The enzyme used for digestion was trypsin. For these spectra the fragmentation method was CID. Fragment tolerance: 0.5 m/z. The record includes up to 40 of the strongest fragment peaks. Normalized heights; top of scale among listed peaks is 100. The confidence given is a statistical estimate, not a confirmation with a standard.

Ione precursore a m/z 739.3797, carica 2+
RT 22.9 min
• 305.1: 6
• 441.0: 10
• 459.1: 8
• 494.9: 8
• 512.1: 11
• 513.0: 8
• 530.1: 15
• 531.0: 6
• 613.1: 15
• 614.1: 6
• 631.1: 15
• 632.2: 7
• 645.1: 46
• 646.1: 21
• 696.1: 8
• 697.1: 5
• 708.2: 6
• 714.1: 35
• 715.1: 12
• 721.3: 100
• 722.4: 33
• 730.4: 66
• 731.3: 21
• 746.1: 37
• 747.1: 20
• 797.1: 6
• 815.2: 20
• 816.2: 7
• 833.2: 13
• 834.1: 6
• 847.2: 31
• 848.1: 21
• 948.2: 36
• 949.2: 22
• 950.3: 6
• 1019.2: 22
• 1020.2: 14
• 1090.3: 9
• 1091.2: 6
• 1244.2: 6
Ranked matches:
1. SSAAAAATTTPTAAASK (99%)
Modifications: none
Calculated mass: 1476.7420 Da
Intensity explained: 71%
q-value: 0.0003
Neutral mass: 1476.745 Da
Order not fixed by the main ion series: S2-A5, P11-A14, A15-K17
Ions assigned: y3 305.1 | y7 645.1 | y8 746.1 | y9 847.2 | y10 948.2 | y11 1019.2 | y12 1090.3 | y16++ 696.1 | b6 459.1 | b7 530.1 | b8 631.1 | b10 833.2 | b6-H2O 441.0 | b7-H2O 512.1 | b8-H2O 613.1 | b9-H2O 714.1 | b10-H2O 815.2 | precursor-H2O++ 730.4 | b8 13C 632.2 | y7 13C 646.1 | b9-H2O 13C 715.1 | y8 13C 747.1 | b10 13C 834.1 | y9 13C 848.1 | y10 13C 949.2 | y11 13C 1020.2 | y12 13C 1091.2